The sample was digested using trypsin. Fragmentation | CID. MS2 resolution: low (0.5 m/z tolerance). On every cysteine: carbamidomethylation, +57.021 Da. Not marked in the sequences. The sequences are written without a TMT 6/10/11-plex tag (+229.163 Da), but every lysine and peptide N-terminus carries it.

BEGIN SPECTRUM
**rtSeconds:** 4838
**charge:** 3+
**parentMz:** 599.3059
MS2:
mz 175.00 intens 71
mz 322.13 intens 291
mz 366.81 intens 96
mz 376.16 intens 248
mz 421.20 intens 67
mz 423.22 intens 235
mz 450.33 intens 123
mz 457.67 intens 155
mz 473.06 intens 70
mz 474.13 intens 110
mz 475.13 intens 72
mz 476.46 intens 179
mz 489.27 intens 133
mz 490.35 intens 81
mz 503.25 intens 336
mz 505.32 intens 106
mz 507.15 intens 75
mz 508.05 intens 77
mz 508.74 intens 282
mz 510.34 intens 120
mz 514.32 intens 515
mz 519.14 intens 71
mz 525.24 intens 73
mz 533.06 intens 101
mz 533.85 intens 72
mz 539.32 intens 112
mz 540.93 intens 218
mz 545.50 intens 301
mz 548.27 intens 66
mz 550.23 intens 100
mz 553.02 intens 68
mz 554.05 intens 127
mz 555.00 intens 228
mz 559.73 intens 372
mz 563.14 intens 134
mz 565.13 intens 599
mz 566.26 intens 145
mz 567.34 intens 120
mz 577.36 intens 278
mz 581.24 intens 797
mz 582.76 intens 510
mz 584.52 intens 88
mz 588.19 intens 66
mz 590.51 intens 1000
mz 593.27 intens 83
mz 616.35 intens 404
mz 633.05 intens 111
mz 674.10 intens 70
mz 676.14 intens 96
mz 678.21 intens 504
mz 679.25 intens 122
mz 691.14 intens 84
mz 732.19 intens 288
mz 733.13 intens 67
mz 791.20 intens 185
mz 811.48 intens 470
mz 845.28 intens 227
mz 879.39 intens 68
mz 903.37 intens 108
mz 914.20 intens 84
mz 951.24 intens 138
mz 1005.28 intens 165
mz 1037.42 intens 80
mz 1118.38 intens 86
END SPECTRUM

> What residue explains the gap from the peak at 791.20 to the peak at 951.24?
A gap of 160.04 fits cysteine (C) with carbamidomethylation, residue mass 160.03.

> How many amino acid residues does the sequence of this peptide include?
It has 12 residues.

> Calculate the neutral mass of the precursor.
Neutral mass: 1794.896 Da; formula: (m/z − 1.00728) × 3.

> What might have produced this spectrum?
NCEVLCLIDQFR
Match confidence: very strong, 99%
Alternatives: none found

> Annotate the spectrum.
565.13 (y4) | 582.76 (y9++) | 678.21 (y5) | 811.48 (b11++) | 616.35 (b8++) | 559.73 (b7++) | 503.25 (b6++) | 322.13 (y2) | 732.19 (b4) | 423.22 (b5++) | 845.28 (b5) | 791.20 (y6) | 476.46 (y7++) | 1005.28 (b6) | 566.26 (y4 13C) | 951.24 (y7) | 679.25 (y5 13C) | 633.05 (b3) | 533.06 (y8++) | 1118.38 (b7) | 593.27 (precursor-H2O+++) | 175.00 (y1) | 733.13 (b4 13C)

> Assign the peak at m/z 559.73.
m/z 559.73, ion b7++, the first 7 residues (NCEVLCL), charge 2+.

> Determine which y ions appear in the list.
y1, y2, y4, y5, y6, y7, y8 and y9.